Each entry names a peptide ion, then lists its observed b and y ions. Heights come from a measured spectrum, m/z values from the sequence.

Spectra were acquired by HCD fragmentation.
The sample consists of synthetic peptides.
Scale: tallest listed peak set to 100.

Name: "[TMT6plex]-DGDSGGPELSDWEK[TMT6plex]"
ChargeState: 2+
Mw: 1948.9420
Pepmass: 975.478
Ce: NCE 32
m_z: [345.197, 376.276, 402.219, 505.318, 517.246, 604.278, 661.299, 691.398, 718.320, 806.425, 815.373, 893.457, 944.416, 1006.541, 1057.500, 1135.583, 1144.532, 1232.636, 1259.559, 1289.657, 1346.679, 1433.711, 1445.638, 1548.738, 1574.681, 1605.759]
I: [31, 55, 7, 22, 100, 17, 17, 99, 27, 14, 3, 27, 32, 18, 18, 2, 8, 15, 59, 9, 10, 33, 6, 2, 12, 11]
label: ["b1", "y1", "b2", "y2", "b3", "b4", "b5", "y3", "b6", "y4", "b7", "y5", "b8", "y6", "b9", "y7", "b10", "y8", "b11", "y9", "y10", "y11", "b12", "y12", "b13", "y13"]

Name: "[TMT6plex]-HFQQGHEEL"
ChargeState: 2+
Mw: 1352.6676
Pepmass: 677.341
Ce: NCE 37
m_z: [132.102, 367.229, 385.711, 414.222, 482.751, 514.298, 527.246, 547.272, 584.267, 611.794, 642.356, 770.415, 827.436, 964.495]
I: [9, 39, 11, 28, 70, 28, 11, 53, 4, 34, 46, 46, 100, 5]
label: ["y1", "b1", "b4++", "b5++", "b6++", "b2", "y4", "b7++", "y5", "b8++", "b3", "b4", "b5", "b6"]

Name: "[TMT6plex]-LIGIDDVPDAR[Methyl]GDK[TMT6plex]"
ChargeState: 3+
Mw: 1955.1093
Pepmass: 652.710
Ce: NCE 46
m_z: [343.254, 359.724, 376.276, 395.243, 452.756, 456.338, 491.303, 501.283, 513.360, 548.324, 550.817, 608.330, 626.444, 741.471, 750.896, 789.478, 807.438, 856.498, 904.505, 955.566, 1001.558, 1100.626, 1167.646, 1330.680]
I: [98, 2, 45, 100, 2, 29, 8, 5, 44, 48, 15, 4, 10, 14, 2, 9, 2, 43, 2, 4, 3, 2, 2, 1]
label: ["b1", "y4++", "y1", "y5++", "y6++", "b2", "y2", "y7++", "b3", "y3", "y8++", "y9++", "b4", "b5", "y12++", "y5", "y13++", "b6", "y6", "b7", "y7", "y8", "b9", "y10"]

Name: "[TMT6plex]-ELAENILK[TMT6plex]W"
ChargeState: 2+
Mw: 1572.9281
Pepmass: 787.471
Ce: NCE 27
m_z: [359.213, 472.297, 543.334, 562.355, 672.377, 675.439, 685.426, 899.504, 902.566, 1012.588, 1031.609, 1102.646, 1215.730]
I: [22, 17, 15, 21, 19, 17, 100, 19, 13, 15, 11, 13, 15]
label: ["b1", "b2", "b3", "y2", "b4", "y3", "b8++", "b6", "y5", "b7", "y6", "y7", "y8"]

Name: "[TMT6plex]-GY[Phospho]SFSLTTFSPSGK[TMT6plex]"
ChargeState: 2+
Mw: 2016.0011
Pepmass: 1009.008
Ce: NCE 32
m_z: [287.192, 376.276, 433.297, 520.329, 530.221, 617.253, 617.382, 704.414, 764.322, 952.530, 964.438, 1053.578, 1065.486, 1166.662, 1253.694]
I: [9, 51, 21, 5, 14, 9, 100, 56, 14, 29, 20, 27, 5, 10, 10]
label: ["b1", "y1", "y2", "y3", "b2", "b3", "y4", "y5", "b4", "y7", "b6", "y8", "b7", "y9", "y10"]

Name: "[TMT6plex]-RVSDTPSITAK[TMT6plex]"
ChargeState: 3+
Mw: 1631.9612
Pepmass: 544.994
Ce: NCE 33
m_z: [193.639, 274.684, 286.690, 331.226, 344.203, 376.276, 394.727, 423.268, 443.253, 447.313, 473.792, 486.769, 543.311, 548.361, 593.835, 629.354, 661.445, 687.399, 748.477, 788.446, 845.529, 946.577, 972.531, 1085.615]
I: [1, 7, 1, 1, 100, 32, 21, 8, 4, 48, 2, 48, 41, 92, 19, 5, 14, 8, 12, 7, 11, 16, 11, 3]
label: ["b1++", "y3++", "b3++", "y4++", "b4++", "y1", "b5++", "y6++", "b6++", "y2", "y7++", "b7++", "b8++", "y3", "b9++", "b10++", "y4", "b4", "y5", "b5", "y6", "y7", "b7", "b8"]

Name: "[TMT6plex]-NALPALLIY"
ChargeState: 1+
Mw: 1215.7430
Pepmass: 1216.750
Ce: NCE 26
m_z: [344.213, 415.250, 528.334, 625.387, 689.423, 696.424, 802.507, 809.508, 922.592, 1035.676]
I: [4, 16, 100, 3, 15, 22, 3, 53, 78, 80]
label: ["b1", "b2", "b3", "b4", "y6", "b5", "y7", "b6", "b7", "b8"]